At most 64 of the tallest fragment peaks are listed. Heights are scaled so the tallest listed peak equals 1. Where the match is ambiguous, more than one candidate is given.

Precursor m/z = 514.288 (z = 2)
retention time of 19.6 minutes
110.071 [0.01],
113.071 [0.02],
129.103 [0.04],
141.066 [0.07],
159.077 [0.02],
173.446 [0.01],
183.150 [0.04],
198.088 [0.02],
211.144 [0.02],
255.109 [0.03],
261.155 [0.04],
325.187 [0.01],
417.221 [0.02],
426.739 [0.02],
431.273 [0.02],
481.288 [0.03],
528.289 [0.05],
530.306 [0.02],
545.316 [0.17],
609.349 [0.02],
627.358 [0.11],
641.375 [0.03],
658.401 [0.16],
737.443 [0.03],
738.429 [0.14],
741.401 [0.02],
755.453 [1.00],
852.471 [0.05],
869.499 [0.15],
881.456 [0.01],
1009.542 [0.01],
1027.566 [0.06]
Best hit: GTNPLNRQK (confidence 99%)
Mods: none; Intensity explained: 88%; Bond coverage: 6 of 8; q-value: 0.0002; Source protein: Histone deacetylase 4 (HDAC4, P56524); Location: 724-732; Taxon: Homo sapiens
Peaks accounted for: 755.453 y6, 545.316 y4, 658.401 y5, 869.499 y7, 738.429 y6-NH3, 141.066 b2-H2O, 1027.566 precursor, 852.471 y7-NH3, 528.289 y4-NH3, 129.103 y1-H2O, 183.150 PL-CO internal, 481.288 PLNR internal, 641.375 y5-NH3, 255.109 b3-H2O, 609.349 PLNRQ internal, 159.077 b2, 426.739 y7-NH3++, 431.273 y3, 211.144 PL internal, 881.456 b8, 325.187 NPL internal

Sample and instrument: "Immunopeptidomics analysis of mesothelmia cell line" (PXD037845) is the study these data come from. Sample source (organism): Homo sapiens. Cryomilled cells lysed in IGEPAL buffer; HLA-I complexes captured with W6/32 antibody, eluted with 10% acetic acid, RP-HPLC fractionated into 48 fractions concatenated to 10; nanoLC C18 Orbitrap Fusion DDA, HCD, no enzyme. The spectra come from peptides that were not subjected to protease digestion. Spectra from Orbitrap Fusion.